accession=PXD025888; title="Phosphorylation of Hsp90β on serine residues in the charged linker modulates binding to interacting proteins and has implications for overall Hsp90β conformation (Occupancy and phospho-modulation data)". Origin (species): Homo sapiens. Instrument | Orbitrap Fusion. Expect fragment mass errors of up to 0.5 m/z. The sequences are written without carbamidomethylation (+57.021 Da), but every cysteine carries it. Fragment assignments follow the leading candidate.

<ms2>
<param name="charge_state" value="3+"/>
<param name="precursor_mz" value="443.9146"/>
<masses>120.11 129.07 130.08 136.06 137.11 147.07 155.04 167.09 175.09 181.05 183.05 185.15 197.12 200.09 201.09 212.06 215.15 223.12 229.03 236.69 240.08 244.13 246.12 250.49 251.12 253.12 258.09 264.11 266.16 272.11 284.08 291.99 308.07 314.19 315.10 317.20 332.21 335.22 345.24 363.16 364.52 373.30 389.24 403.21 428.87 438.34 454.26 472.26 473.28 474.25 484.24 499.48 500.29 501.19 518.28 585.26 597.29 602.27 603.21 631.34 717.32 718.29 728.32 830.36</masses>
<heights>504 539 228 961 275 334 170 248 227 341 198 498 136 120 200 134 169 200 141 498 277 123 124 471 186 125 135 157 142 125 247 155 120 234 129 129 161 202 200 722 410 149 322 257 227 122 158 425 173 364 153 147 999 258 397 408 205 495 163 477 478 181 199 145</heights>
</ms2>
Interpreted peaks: y1 (185.15); y2 (332.21); y3 (403.21); y4 (474.25); y5 (602.27); y6 (717.32); y7 (830.36); y8++ (484.24); b2 (264.11); b3 (363.16); b4 (500.29); b6 (728.32); b6++ (364.52); b7++ (428.87); y2-H2O (314.19); b2-H2O (246.12); b3-H2O (345.24); a3 (335.22); y1-H2O or y2++ (167.09); imm. F (120.11); b4 M+1 (501.19); y5 M+1 (603.21); y6 M+1 (718.29)
Rank 1: R(+10.01)PVHLDQAAFR(+10.01)
Estimated confidence: 99%
PTMs: a heavy SILAC label on R1 and a heavy SILAC label on R11 | Chemical formula: C46[13C]12H92N12[15N]8O15 | Error: +0.2 ppm | Explained intensity: 42% | Protein: 5'-3' exoribonuclease 2 (XRN2, Q9H0D6) | Protein positions: 806-816 | Taxon: Homo sapiens